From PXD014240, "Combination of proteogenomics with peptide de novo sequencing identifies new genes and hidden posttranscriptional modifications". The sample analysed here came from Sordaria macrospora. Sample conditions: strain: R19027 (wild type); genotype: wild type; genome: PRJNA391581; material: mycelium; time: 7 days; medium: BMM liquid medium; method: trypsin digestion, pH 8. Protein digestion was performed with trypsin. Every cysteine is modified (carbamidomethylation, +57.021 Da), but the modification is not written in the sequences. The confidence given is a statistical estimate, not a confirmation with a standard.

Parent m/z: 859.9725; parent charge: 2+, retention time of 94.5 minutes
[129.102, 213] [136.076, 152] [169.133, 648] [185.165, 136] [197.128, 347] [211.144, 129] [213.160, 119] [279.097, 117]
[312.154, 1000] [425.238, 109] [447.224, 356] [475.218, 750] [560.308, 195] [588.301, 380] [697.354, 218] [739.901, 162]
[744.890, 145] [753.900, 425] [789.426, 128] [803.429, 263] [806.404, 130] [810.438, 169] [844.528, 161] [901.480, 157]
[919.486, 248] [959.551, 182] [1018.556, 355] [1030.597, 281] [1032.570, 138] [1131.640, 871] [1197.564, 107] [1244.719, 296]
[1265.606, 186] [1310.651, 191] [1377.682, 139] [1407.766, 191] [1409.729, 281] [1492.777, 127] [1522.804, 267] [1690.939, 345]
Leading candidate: IVLPVDYITADKFD(-h2o)K - 15% or IVLPVDYITAD(-h2o)KFDK - 15%
The site of the modification is ambiguous.
Precursor neutral mass: 1717.930 Da
What each peak is (first sequence): 129.102 is y1-18, 136.076 is immonium Y, 185.165 is a2, 213.160 is b2, 697.354 is y12^2+, 744.890 is y13-18^2+, 753.900 is y13^2+, 803.429 is y14^2+, 806.404 is y7, 901.480 is y8-18, 919.486 is y8